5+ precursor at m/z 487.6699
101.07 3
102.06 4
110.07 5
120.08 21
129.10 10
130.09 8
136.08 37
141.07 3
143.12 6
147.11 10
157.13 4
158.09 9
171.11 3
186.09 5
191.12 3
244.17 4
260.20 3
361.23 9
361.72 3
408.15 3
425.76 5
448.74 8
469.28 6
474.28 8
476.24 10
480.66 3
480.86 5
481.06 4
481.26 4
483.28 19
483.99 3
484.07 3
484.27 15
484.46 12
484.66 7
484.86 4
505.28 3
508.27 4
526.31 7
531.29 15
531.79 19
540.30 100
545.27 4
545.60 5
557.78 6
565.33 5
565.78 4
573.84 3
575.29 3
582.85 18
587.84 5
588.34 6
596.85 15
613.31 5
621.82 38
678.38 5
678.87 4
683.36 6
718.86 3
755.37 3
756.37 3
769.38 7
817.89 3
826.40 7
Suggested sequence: EAIRRLPENLYNDRMFRIK
Match probability: 90%
Calculated mass: 2433.3063 Da
Share of listed intensity explained: 67%
Protein: Cytochrome b-c1 complex subunit 7 (UQCRB, P14927)
Observed mass: 2433.313 Da
Assigned peaks:
147.11,y1+
260.20,y2+
425.76,y6++
621.82,y9++
483.28,b8++
540.30,b9++
596.85,b10++
678.38,b11++
129.10,y1-H2O+
130.09,y1-NH3+
613.31,y9-NH3++
361.23,b6-H2O++
361.72,b6-NH3++
474.28,b8-H2O++
531.29,b9-H2O++
531.79,b9-NH3++
587.84,b10-H2O++
588.34,b10-NH3++
102.06,a1+
484.07,precursor-H2O^5
484.27,precursor-NH3^5
120.08,imm. F
136.08,imm. Y
484.46,precursor-NH3^5 13C
484.66,precursor-NH3^5 13C2
484.86,precursor-NH3^5 13C3

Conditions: Species sampled: Homo sapiens. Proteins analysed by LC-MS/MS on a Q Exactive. Protease for the digest: trypsin. Fragmentation mode: HCD.